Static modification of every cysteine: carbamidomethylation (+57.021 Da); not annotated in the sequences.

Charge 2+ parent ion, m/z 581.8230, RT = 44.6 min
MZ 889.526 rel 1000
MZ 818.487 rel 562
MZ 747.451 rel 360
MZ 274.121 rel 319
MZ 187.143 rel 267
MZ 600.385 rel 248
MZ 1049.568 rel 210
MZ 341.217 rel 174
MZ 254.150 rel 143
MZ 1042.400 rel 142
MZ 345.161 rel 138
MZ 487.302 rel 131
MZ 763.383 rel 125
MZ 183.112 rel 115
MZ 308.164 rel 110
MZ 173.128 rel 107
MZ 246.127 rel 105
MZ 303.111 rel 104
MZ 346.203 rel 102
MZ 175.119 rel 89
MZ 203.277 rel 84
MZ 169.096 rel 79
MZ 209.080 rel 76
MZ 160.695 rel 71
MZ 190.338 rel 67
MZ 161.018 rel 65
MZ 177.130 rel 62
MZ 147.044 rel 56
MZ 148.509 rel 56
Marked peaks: 175.119 [y1]; 246.127 [a2]; 274.121 [b2]; 303.111 [internal CAA]; 345.161 [b3]; 487.302 [y4]; 600.385 [y5]; 747.451 [y6]; 818.487 [y7]; 889.526 [y8]; 1049.568 [y9]
Hits:
  LCAAFLAQLR: 99%
Mods: only the fixed ones; Calculated monoisotopic mass: 1161.6328 Da; Error: -1.2 ppm

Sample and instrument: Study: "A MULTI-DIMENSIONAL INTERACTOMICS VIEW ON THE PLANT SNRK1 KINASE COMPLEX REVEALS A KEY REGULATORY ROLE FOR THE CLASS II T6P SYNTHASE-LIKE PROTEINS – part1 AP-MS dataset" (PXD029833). Taxon: Arabidopsis thaliana. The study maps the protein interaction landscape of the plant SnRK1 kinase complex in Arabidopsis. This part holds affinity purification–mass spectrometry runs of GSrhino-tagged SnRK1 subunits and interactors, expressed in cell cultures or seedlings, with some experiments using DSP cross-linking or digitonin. The protease here was trypsin.